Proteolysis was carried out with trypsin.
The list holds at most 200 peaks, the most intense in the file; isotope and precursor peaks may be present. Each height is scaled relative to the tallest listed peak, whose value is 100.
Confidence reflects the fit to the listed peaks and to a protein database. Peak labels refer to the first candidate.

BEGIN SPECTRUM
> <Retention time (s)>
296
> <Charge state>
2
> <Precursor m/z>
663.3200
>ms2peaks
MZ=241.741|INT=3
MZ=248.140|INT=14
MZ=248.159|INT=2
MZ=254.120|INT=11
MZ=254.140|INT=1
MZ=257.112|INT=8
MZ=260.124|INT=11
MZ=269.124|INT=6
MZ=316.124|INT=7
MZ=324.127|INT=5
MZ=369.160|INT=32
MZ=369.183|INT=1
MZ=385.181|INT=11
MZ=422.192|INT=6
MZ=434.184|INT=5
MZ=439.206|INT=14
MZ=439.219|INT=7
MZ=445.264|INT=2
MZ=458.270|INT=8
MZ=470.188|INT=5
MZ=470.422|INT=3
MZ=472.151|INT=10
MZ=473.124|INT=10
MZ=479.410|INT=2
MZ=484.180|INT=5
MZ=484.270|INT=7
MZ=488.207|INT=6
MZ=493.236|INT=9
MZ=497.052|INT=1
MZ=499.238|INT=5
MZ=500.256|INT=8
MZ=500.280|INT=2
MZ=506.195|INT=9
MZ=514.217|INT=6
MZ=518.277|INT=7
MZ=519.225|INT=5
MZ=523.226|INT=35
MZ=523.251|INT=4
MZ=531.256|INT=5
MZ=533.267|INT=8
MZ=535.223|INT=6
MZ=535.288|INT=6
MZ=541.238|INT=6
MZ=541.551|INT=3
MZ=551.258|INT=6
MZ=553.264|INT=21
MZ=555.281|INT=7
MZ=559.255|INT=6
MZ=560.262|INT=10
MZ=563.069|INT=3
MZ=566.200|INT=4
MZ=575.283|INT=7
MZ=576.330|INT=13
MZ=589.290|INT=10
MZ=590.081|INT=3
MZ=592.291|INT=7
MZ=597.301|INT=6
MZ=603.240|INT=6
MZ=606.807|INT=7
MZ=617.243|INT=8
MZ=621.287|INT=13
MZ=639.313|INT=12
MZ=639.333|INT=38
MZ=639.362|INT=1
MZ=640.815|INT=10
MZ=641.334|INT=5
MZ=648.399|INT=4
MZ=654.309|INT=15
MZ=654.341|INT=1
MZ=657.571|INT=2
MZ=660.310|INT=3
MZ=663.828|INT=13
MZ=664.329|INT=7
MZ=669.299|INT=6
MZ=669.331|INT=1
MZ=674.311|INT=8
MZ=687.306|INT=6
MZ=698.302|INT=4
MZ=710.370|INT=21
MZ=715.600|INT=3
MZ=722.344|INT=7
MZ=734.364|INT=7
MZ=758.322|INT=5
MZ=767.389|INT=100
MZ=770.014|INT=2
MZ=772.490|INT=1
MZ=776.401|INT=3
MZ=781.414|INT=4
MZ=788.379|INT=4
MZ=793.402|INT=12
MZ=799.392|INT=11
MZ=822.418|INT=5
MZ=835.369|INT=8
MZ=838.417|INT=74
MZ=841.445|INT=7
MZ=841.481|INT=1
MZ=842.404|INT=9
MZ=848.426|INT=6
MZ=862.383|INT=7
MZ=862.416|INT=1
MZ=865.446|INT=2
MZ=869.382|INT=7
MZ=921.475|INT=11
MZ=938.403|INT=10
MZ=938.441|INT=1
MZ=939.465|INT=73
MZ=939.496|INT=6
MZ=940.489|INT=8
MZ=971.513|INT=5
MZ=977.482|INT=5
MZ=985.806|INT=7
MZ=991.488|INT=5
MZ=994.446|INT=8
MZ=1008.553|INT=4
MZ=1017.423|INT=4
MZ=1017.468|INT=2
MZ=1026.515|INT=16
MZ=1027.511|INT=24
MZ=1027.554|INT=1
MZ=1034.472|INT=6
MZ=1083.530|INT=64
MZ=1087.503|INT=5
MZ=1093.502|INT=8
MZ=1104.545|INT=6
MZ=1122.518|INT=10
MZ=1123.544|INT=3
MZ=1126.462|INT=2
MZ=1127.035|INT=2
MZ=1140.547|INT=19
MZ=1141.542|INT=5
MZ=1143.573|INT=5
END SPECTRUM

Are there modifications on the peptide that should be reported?
Modifications to report: none.

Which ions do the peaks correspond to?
[(439.219, "y3"), (639.333, "y5"), (710.370, "y6"), (767.389, "y7"), (838.417, "y8"), (939.465, "y9"), (1026.515, "y10"), (1083.530, "y11"), (1140.547, "y12"), (488.207, "b7"), (559.255, "b8"), (687.306, "b10"), (422.192, "y3-NH3"), (921.475, "y9-H2O"), (533.267, "y11-H2O++"), (1122.518, "y12-H2O"), (1123.544, "y12-NH3"), (597.301, "y13-H2O++"), (541.238, "b8-H2O"), (669.299, "b10-H2O"), (654.309, "precursor-H2O++"), (260.124, "internal-STA"), (1141.542, "y12 isotope")]

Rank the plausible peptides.
GGAGGSTAGASLYEK (firm)

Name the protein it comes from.
Fructose-bisphosphate aldolase 2 (ALDO2, P49577), residues 351 to 365.

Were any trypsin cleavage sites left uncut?
Missed sites: 0.

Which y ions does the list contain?
y3, y5, y6, y7, y8, y9, y10, y11 and y12.

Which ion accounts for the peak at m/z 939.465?
The peak at m/z 939.465 comes from y9, that is, the last 9 residues (TAGASLYEK), charge 1+.